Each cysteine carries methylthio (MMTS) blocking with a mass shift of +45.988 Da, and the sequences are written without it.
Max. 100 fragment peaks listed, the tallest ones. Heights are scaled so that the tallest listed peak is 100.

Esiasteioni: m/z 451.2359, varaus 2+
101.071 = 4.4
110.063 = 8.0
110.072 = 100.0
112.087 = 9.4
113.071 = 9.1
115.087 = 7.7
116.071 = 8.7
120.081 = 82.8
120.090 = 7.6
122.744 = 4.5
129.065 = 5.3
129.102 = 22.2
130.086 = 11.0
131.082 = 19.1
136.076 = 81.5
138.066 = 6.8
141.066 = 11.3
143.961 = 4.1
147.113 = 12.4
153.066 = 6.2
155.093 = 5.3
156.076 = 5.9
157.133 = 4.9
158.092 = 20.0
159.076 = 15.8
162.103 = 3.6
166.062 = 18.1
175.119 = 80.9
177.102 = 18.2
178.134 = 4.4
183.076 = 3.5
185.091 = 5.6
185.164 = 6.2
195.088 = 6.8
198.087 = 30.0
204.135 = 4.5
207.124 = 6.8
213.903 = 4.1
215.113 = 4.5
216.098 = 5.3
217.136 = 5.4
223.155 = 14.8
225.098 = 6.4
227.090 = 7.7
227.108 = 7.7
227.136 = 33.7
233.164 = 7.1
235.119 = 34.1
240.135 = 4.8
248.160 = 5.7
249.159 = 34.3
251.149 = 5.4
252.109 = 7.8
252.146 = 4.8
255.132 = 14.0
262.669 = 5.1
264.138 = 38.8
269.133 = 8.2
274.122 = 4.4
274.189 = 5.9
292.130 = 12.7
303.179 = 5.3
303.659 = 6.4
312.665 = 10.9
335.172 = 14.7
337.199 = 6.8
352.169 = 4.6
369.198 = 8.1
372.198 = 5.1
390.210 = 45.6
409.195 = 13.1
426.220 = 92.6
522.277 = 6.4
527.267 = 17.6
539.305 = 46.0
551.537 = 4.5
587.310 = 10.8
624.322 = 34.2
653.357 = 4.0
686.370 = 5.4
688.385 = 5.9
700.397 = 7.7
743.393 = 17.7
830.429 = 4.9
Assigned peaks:
175.119,y1
369.198,y3
426.220,y4
539.305,y5
686.370,y6
743.393,y7
372.198,y7++
830.429,y8
159.076,b2
216.098,b3
158.092,y1-NH3
352.169,y3-NH3
409.195,y4-NH3
522.277,y5-NH3
335.172,y6-NH3++
141.066,b2-H2O
198.087,b3-H2O
131.082,a2
195.088,int(GH)
252.109,int(GGH)
292.130,int(SGF)
110.072,imm. H
112.087,imm. R-NH3
120.081,imm. F
First choice: ASGFIGGHR
Assignment confidence: almost certain
Chemical formula: C39H60N14O11 | Matched intensity: 47% | Backbone bonds with an ion: 7 of 8 | Protein: MYG1 exonuclease (MYG1, Q9HB07) | Location: 345-353 | Measured neutral mass: 900.457 Da | Stretches of unproven order: G7-H8

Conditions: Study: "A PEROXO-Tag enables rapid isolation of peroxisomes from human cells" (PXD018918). The sample was sourced from Homo sapiens. Conditions of this sample: strain: HEK293T; material: whole-cell lysate; extract: none (whole-cell digest); pool: Control-PEROXO and HA-PEROXO cells combined, high pH fractionated. The proteins were cleaved with trypsin. Analysis was carried out on Q Exactive HF-X.